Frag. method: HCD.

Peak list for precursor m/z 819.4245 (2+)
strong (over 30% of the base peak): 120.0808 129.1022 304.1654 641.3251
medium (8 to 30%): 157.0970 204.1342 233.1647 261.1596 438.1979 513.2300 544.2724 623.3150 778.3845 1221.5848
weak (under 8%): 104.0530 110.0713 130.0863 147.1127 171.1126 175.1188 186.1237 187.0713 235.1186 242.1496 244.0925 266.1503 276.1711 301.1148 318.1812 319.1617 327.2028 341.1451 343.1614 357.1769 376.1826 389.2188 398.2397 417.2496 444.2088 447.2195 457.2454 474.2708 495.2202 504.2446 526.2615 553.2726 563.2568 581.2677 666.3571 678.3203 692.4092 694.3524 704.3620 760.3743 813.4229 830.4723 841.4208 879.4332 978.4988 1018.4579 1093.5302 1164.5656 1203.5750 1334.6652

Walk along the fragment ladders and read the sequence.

The 2+ precursor at m/z 819.4245 corresponds to a neutral mass of 1636.834 Da.

y series, C-terminal residue first, counted from water plus a proton (19.018):
y1 147.1127: +128.0949 = K
y2 204.1342: +57.0215 = G
y3 319.1617: +115.0275 = D
y4 376.1826: +57.0209 = G
y5 447.2195: +71.0369 = A
y6 544.2724: +97.0529 = P
y7 641.3251: +97.0527 = P
y8 778.3845: +137.0594 = H
y9 879.4332: +101.0487 = T
y10 978.4988: +99.0656 = V
y11 1093.5302: +115.0314 = D
y12 1164.5656: +71.0354 = A
y13 1221.5848: +57.0192 = G
y14 1334.6652: +113.0804 = L/I
Mass difference, last y ion to MH+: 303.18 = a gap (could be F + R, in either order)

The b series goes from the N-terminus, and its starting value is a proton (1.007):
b? 157.0970: +156.0897 = a gap (could be R, or G + V, in either order)
b? 304.1654: +147.0684 = F
b? 417.2496: +113.0842 = L/I
b? 474.2708: +57.0212 = G

So far the sequence reads <gap 156.0897>FLGADVTHPPAGDGK, with masses in place of the unread parts. Any L could be I.

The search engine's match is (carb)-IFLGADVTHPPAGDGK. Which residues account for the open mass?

Gap 156.0897 -> (carb)-I (156.090)
Its calculated mass is 1636.821 Da, and the precursor gives 1636.834.

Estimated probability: 0.99
Matched peaks: 641.3251 -> y7 | 120.0808 -> imm(F) | 129.1022 -> a1 | 304.1654 -> b2 | 157.0970 -> b1 | 233.1647 -> int(FL-28) | 544.2724 -> y6 | 623.3150 -> y7-18 | 1221.5848 -> y13 | 261.1596 -> int(FL) | 438.1979 -> int(PPAGD) | 204.1342 -> y2 | 778.3845 -> y8 | 110.0713 -> imm(H) | 417.2496 -> b3 | 318.1812 -> int(FLG) | 879.4332 -> y9 | 474.2708 -> b4 | 978.4988 -> y10 | 376.1826 -> y4 | 147.1127 -> y1 | 357.1769 -> int(LGAD) | 760.3743 -> y8-18 | 1093.5302 -> y11 | 244.0925 -> int(GAD) | 1334.6652 -> y14 | 341.1451 -> int(PAGD) | 1164.5656 -> y12 | 447.2195 -> y5 | 235.1186 -> int(HP) | 130.0863 -> y1-17 | 171.1126 -> int(LG) | 526.2615 -> y6-18 | 319.1617 -> y3 | 266.1503 -> int(PPA) | 186.1237 -> y2-18 | 301.1148 -> int(AGDG) | 343.1614 -> int(GADV) | 495.2202 -> int(PPAGDG) | 242.1496 -> int(LGA) | 187.0713 -> int(AD) | 276.1711 -> a2 | 1203.5750 -> y13-18 | 389.2188 -> int(FLGA)